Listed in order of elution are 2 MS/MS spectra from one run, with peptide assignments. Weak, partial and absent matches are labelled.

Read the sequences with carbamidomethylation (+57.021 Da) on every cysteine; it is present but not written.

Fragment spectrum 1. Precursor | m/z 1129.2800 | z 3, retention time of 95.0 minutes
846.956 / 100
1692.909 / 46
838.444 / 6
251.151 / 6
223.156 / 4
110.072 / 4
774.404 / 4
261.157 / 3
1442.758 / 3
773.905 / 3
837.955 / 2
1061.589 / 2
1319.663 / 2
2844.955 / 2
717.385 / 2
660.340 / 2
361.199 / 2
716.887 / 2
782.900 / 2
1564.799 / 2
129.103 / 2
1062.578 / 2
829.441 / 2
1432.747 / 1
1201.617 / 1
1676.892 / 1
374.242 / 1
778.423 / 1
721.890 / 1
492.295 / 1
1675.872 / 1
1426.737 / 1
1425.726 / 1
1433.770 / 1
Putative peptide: [Carbamyl]-NASRDNKKTRIIPRHLQLAIRNDEELNK
Confidence in the match: low, 60%
Marked peaks:
| m/z | ion |
|---|---|
| 846.956 | y14^2 |
| 1692.909 | y14 |
| 838.444 | y14-NH3^2 |
| 251.151 | internal-HL |
| 223.156 | internal-HL-CO |
| 110.072 | Imm-H |
| 261.157 | y2 |
| 1442.758 | y12 |
| 837.955 | y14-H2O^2 |
| 129.103 | y1-H2O |
| 1201.617 | y10 |
| 374.242 | y3 |
| 778.423 | y13^2 |
| 721.890 | y12^2 |
| 492.295 | internal-HLQL |
| 1675.872 | y14-NH3 |
| 1426.737 | y12-NH3 13C |
| 1425.726 | y12-NH3 |
| 1433.770 | b24-NH3^2 |

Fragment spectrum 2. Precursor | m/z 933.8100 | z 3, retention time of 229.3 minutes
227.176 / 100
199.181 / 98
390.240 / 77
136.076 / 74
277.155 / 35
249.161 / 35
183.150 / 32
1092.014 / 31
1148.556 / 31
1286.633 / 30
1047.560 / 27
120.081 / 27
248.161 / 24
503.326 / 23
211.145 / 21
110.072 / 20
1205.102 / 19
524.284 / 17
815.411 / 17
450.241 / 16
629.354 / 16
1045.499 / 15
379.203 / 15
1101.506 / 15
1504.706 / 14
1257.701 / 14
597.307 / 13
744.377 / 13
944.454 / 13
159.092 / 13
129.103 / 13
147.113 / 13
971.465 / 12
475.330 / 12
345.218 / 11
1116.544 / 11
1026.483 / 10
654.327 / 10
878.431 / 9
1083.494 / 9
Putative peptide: ILYLINQGEHLGTTEATEAFFAMTK with an M+1 precursor
Confidence in the match: high, 90%
PTMs: none
Theoretical neutral mass: 2797.3997 Da
Explained intensity: 80%
Order taken from the database: N6-L11, G12-E15
Marked peaks:
| m/z | ion |
|---|---|
| 227.176 | b2 |
| 199.181 | a2 |
| 390.240 | b3 |
| 136.076 | Imm-Y |
| 277.155 | internal-LY |
| 249.161 | internal-LY-CO |
| 1092.014 | y20^2 |
| 1148.556 | y21^2 |
| 1286.633 | y23^2 |
| 120.081 | Imm-F |
| 248.161 | y2 |
| 503.326 | b4 |
| 110.072 | Imm-H |
| 1205.102 | y22^2 |
| 815.411 | y7 |
| 450.241 | y4 |
| 1045.499 | y9 |
| 379.203 | y3 |
| 1504.706 | y14 |
| 597.307 | y5 |
| 744.377 | y6 |
| 944.454 | y8 |
| 129.103 | y1-H2O |
| 147.113 | y1 |
| 475.330 | a4 |
| 1116.544 | y10 |
| 1026.483 | y19-NH3^2 |
| 1083.494 | y20-NH3^2 |

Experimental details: The origin of the sample is Homo sapiens. The sample: material: cells; extract: HLA class I bound peptides (immunoprecipitation); fraction: SCX fraction 3. Fragmentation technique: HCD.